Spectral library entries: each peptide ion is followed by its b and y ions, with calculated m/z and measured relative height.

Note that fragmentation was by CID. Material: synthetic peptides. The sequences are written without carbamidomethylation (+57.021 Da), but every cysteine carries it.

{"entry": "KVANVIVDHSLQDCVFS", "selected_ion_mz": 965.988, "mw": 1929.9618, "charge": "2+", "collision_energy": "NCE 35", "mz": [299.208, 352.187, 413.251, 420.253, 512.217, 512.319, 532.298, 588.840, 625.403, 627.244, 652.870, 710.332, 710.383, 724.472, 755.303, 790.398, 816.888, 839.933, 852.406, 868.387, 913.467, 955.419, 976.557, 1063.589, 1092.478, 1176.674, 1207.505, 1304.732, 1306.573, 1419.657, 1419.759, 1518.726, 1579.790, 1678.858, 1703.806, 1802.874], "height": [3, 13, 7, 6, 63, 63, 11, 2, 65, 23, 32, 55, 55, 139, 118, 139, 68, 423, 34, 65, 999, 15, 35, 33, 91, 90, 136, 93, 78, 143, 143, 15, 5, 2, 11, 2], "ann": ["b(3)+", "y(3)+", "b(4)+", "b(8)++", "y(4)+", "b(5)+", "b(10)++", "b(11)++", "b(6)+", "y(5)+", "b(12)++", "y(12)++", "b(13)++", "b(7)+", "y(6)+", "b(14)++", "y(14)++", "b(15)++", "y(15)++", "y(7)+", "b(16)++", "y(8)+", "b(9)+", "b(10)+", "y(9)+", "b(11)+", "y(10)+", "b(12)+", "y(11)+", "y(12)+", "b(13)+", "y(13)+", "b(14)+", "b(15)+", "y(15)+", "y(16)+"]}

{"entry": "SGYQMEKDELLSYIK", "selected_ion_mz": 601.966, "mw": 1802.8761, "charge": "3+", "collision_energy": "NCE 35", "mz": [212.134, 260.197, 308.124, 312.192, 368.734, 412.684, 423.260, 433.255, 436.183, 470.197, 510.292, 534.719, 554.816, 567.223, 591.261, 619.337, 623.376, 647.803, 684.858, 691.319, 696.266, 736.460, 748.887, 772.851, 824.361, 829.393, 830.419, 858.929, 865.503, 939.388, 980.530, 1068.430, 1181.514, 1294.598, 1381.630, 1544.694], "height": [3, 36, 62, 70, 74, 11, 158, 19, 85, 168, 670, 426, 71, 121, 590, 120, 999, 294, 371, 112, 125, 328, 432, 60, 86, 198, 204, 87, 47, 51, 35, 183, 96, 2, 2, 2], "ann": ["y(3)++", "y(2)+", "b(3)+", "y(5)++", "y(6)++", "b(7)++", "y(3)+", "y(7)++", "b(4)+", "b(8)++", "y(4)+", "b(9)++", "y(9)++", "b(5)+", "b(10)++", "y(10)++", "y(5)+", "b(11)++", "y(11)++", "b(12)++", "b(6)+", "y(6)+", "y(12)++", "b(13)++", "b(7)+", "b(14)++", "y(13)++", "y(14)++", "y(7)+", "b(8)+", "y(8)+", "b(9)+", "b(10)+", "b(11)+", "b(12)+", "b(13)+"]}

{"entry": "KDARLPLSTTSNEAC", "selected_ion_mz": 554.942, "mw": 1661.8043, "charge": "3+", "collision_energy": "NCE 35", "mz": [179.048, 236.137, 244.129, 250.086, 292.679, 315.166, 341.206, 379.128, 397.748, 441.264, 471.267, 491.788, 493.171, 542.311, 580.203, 584.352, 585.828, 642.849, 681.251, 681.404, 707.370, 710.348, 767.862, 782.299, 794.488, 869.331, 881.520, 982.415, 982.568, 1079.467, 1083.616, 1170.648, 1192.551], "height": [628, 2, 9, 239, 5, 4, 6, 25, 41, 27, 3, 47, 27, 37, 20, 5, 81, 129, 19, 19, 999, 9, 18, 10, 5, 15, 2, 3, 3, 4, 1, 5, 1], "ann": ["y(1)+", "b(4)++", "b(2)+", "y(2)+", "b(5)++", "b(3)+", "b(6)++", "y(3)+", "b(7)++", "b(8)++", "b(4)+", "b(9)++", "y(4)+", "b(10)++", "y(5)+", "b(5)+", "b(11)++", "b(12)++", "y(6)+", "b(6)+", "b(13)++", "y(13)++", "y(14)++", "y(7)+", "b(7)+", "y(8)+", "b(8)+", "y(9)+", "b(9)+", "y(10)+", "b(10)+", "b(11)+", "y(11)+"]}

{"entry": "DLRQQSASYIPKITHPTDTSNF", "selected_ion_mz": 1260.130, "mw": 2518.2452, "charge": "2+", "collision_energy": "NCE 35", "mz": [367.161, 385.219, 468.209, 513.278, 583.236, 630.323, 641.337, 679.341, 684.284, 694.370, 728.369, 750.912, 781.336, 799.406, 801.436, 817.415, 860.931, 869.965, 886.438, 896.449, 918.395, 918.492, 969.016, 1019.443, 1026.529, 1049.501, 1068.024, 1077.053, 1120.569, 1132.527, 1146.074, 1162.585, 1177.590, 1202.616, 1259.638, 1260.622, 1357.675, 1387.733, 1470.759, 1500.817, 1601.865, 1633.822, 1720.854, 1738.923, 1791.891, 1835.976, 1878.923, 1937.024], "height": [2, 8, 3, 8, 4, 4, 18, 1, 22, 3, 22, 5, 307, 43, 2, 11, 26, 64, 31, 2, 99, 99, 170, 282, 598, 185, 35, 36, 68, 108, 89, 999, 163, 950, 1, 2, 856, 185, 78, 237, 80, 31, 61, 456, 19, 2, 16, 1], "ann": ["y(3)+", "b(3)+", "y(4)+", "b(4)+", "y(5)+", "b(11)++", "b(5)+", "y(12)++", "y(6)+", "b(12)++", "b(6)+", "b(13)++", "y(7)+", "b(7)+", "b(14)++", "y(14)++", "y(15)++", "b(15)++", "b(8)+", "y(16)++", "y(8)+", "b(16)++", "b(17)++", "y(9)+", "b(18)++", "b(9)+", "y(19)++", "b(19)++", "b(20)++", "y(10)+", "y(20)++", "b(10)+", "b(21)++", "y(21)++", "b(11)+", "y(11)+", "y(12)+", "b(12)+", "y(13)+", "b(13)+", "b(14)+", "y(14)+", "y(15)+", "b(15)+", "y(16)+", "b(16)+", "y(17)+", "b(17)+"]}

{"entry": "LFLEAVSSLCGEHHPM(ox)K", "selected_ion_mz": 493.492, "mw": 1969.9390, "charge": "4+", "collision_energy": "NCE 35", "mz": [147.113, 196.104, 222.444, 261.160, 265.459, 284.466, 294.148, 333.163, 337.809, 374.244, 375.504, 391.201, 397.684, 404.515, 426.195, 433.525, 466.548, 503.286, 527.589, 528.260, 533.241, 574.324, 649.784, 665.319, 673.392, 699.319, 722.350, 760.424, 790.880, 794.361, 799.359, 839.406, 847.456, 851.383, 855.901], "height": [8, 1, 2, 184, 3, 8, 8, 16, 93, 28, 14, 18, 11, 112, 50, 310, 92, 43, 72, 37, 16, 321, 999, 8, 150, 51, 4, 20, 18, 5, 28, 16, 15, 1, 4], "ann": ["y(1)+", "y(3)++", "y(5)+++", "b(2)+", "y(6)+++", "y(7)+++", "y(2)+", "y(5)++", "y(8)+++", "b(3)+", "y(9)+++", "y(3)+", "y(6)++", "y(10)+++", "y(7)++", "y(11)+++", "y(12)+++", "b(4)+", "b(14)+++", "y(4)+", "y(14)+++", "b(5)+", "y(11)++", "y(5)+", "b(6)+", "y(12)++", "b(13)++", "b(7)+", "b(14)++", "y(6)+", "y(14)++", "b(15)++", "b(8)+", "y(7)+", "y(15)++"]}

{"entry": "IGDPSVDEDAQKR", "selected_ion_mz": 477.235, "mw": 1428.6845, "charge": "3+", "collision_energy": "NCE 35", "mz": [152.111, 171.113, 175.119, 216.140, 251.658, 286.140, 303.214, 431.272, 470.225, 502.310, 617.337, 628.294, 630.297, 658.807, 684.320, 746.379, 813.362, 861.406, 928.389, 960.474, 999.427, 1047.506, 1127.485, 1144.559], "height": [1, 109, 9, 2, 2, 283, 8, 49, 1, 19, 13, 3, 745, 999, 25, 24, 7, 21, 7, 4, 1, 2, 1, 1], "ann": ["y(2)++", "b(2)+", "y(1)+", "y(3)++", "y(4)++", "b(3)+", "y(2)+", "y(3)+", "b(5)+", "y(4)+", "y(5)+", "b(12)++", "y(11)++", "y(12)++", "b(7)+", "y(6)+", "b(8)+", "y(7)+", "b(9)+", "y(8)+", "b(10)+", "y(9)+", "b(11)+", "y(10)+"]}

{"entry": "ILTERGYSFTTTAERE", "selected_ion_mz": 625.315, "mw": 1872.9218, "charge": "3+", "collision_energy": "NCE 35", "mz": [217.106, 227.175, 252.624, 303.148, 304.162, 328.223, 335.698, 353.672, 404.196, 417.229, 433.204, 457.266, 460.745, 477.730, 504.241, 521.246, 534.280, 584.803, 602.778, 605.289, 613.367, 631.288, 635.327, 670.388, 685.851, 706.337, 709.339, 721.370, 773.860, 785.891, 807.384, 824.384, 833.452, 863.942, 880.926, 920.484, 954.453, 1041.485, 1067.552, 1168.600, 1261.570, 1269.647], "height": [1, 22, 1, 7, 15, 3, 5, 18, 23, 6, 99, 2, 11, 22, 173, 11, 37, 82, 10, 202, 999, 1, 11, 8, 46, 135, 6, 46, 13, 21, 87, 291, 20, 136, 20, 17, 20, 9, 32, 16, 1, 5], "ann": ["y(3)++", "b(2)+", "y(4)++", "y(5)++", "y(2)+", "b(3)+", "b(6)++", "y(6)++", "y(7)++", "b(7)++", "y(3)+", "b(4)+", "b(8)++", "y(8)++", "y(4)+", "y(9)++", "b(9)++", "b(10)++", "y(10)++", "y(5)+", "b(5)+", "y(11)++", "b(11)++", "b(6)+", "b(12)++", "y(6)+", "y(12)++", "b(13)++", "y(13)++", "b(14)++", "y(7)+", "y(14)++", "b(7)+", "b(15)++", "y(15)++", "b(8)+", "y(8)+", "y(9)+", "b(9)+", "b(10)+", "y(11)+", "b(11)+"]}

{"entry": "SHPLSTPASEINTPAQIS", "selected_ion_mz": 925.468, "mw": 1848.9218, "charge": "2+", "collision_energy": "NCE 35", "mz": [322.151, 347.193, 418.230, 435.235, 504.243, 515.282, 522.267, 616.330, 623.315, 668.331, 716.857, 720.367, 730.373, 752.376, 791.405, 816.405, 843.457, 872.947, 878.437, 881.952, 972.500, 1007.479, 1059.532, 1120.563, 1130.569, 1227.622, 1234.606, 1328.669, 1335.654, 1415.701, 1432.707, 1503.744, 1625.838, 1631.802], "height": [6, 18, 3, 38, 12, 350, 20, 101, 71, 25, 7, 16, 75, 43, 69, 471, 63, 999, 38, 16, 21, 107, 37, 219, 4, 158, 162, 28, 552, 26, 4, 61, 17, 8], "ann": ["b(3)+", "y(3)+", "y(4)+", "b(4)+", "b(10)++", "y(5)+", "b(5)+", "y(6)+", "b(6)+", "b(13)++", "b(14)++", "b(7)+", "y(7)+", "b(15)++", "b(8)+", "b(16)++", "y(8)+", "b(17)++", "b(9)+", "y(17)++", "y(9)+", "b(10)+", "y(10)+", "b(11)+", "y(11)+", "y(12)+", "b(12)+", "y(13)+", "b(13)+", "y(14)+", "b(14)+", "b(15)+", "y(16)+", "b(16)+"]}

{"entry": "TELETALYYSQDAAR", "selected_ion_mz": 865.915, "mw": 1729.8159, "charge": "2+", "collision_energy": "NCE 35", "mz": [246.156, 317.193, 344.182, 432.220, 473.224, 487.222, 560.279, 574.272, 579.283, 645.309, 647.311, 694.328, 750.870, 758.393, 810.374, 815.391, 921.456, 973.437, 1084.520, 1086.521, 1157.559, 1171.552, 1258.606, 1299.610, 1387.649, 1414.637, 1485.674, 1500.733, 1556.712], "height": [16, 51, 50, 125, 61, 8, 217, 37, 3, 219, 731, 16, 166, 322, 999, 16, 363, 985, 280, 608, 212, 102, 155, 66, 43, 48, 71, 12, 46], "ann": ["y(2)+", "y(3)+", "b(3)+", "y(4)+", "b(4)+", "y(8)++", "y(5)+", "b(5)+", "y(10)++", "b(6)+", "y(6)+", "y(12)++", "y(13)++", "b(7)+", "y(7)+", "y(14)++", "b(8)+", "y(8)+", "b(9)+", "y(9)+", "y(10)+", "b(10)+", "y(11)+", "b(11)+", "y(12)+", "b(12)+", "b(13)+", "y(13)+", "b(14)+"]}

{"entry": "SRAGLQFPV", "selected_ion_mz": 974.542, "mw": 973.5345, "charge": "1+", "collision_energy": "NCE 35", "mz": [315.178, 362.207, 372.199, 485.283, 490.266, 603.350, 613.342, 660.372, 731.409, 760.410, 857.463, 887.510], "height": [41, 122, 33, 233, 25, 8, 853, 46, 144, 999, 735, 94], "ann": ["b(3)+", "y(3)+", "b(4)+", "b(5)+", "y(4)+", "y(5)+", "b(6)+", "y(6)+", "y(7)+", "b(7)+", "b(8)+", "y(8)+"]}